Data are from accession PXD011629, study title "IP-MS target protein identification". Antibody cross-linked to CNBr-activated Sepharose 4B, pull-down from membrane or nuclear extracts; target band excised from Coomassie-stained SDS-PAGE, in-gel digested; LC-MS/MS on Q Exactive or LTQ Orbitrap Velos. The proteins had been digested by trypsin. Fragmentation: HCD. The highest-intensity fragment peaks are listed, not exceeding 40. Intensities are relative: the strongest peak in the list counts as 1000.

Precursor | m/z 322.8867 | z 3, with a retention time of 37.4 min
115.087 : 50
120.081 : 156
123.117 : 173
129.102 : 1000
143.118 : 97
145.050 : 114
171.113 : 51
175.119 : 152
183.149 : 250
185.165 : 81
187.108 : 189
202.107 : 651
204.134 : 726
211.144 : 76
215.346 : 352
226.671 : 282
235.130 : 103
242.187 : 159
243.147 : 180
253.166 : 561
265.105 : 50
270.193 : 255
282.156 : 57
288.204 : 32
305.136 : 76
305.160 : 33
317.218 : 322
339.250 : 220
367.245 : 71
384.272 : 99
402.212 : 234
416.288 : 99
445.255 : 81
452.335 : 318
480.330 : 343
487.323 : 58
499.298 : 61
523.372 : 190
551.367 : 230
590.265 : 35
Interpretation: LRPIAVIKG (99%)
Mods: none; Molecular formula: C45H83N13O10; Calculated monoisotopic mass: 965.6386 Da; Share of listed intensity explained: 45%; Cleavages seen: 6 of 8; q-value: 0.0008; Measured neutral mass: 965.638 Da
What each peak is:
175.12  b3-H2O²⁺
187.11  y2-NH3
204.13  y2
253.17  b2-NH3
270.19  b2
317.22  y3
339.25  a3
367.25  b3
416.29  y4
452.34  a4
480.33  b4
487.32  y5
523.37  a5
551.37  b5